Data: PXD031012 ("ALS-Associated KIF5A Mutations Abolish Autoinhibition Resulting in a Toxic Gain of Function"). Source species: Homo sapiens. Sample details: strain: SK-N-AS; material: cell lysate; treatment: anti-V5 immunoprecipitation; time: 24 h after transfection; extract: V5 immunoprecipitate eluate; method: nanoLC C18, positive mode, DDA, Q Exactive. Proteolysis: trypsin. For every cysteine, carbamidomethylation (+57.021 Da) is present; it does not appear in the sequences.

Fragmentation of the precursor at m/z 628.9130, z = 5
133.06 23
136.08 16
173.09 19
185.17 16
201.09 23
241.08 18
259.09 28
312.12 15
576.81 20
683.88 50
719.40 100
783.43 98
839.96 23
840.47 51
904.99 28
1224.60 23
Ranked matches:
1. TELEETTAEAEEEIQALTAHRDEIQRK | low, 60%
2. none of these | low, 40%
Observed mass: 3139.529 Da
Fragment ions: y12^2 719.40; y13^2 783.43; y11^2 683.88; int(EE) 259.09; y14^2 839.96; int(AE) 201.09; y9^2 576.81; int(TA) 173.09; int(EE-H2O) 241.08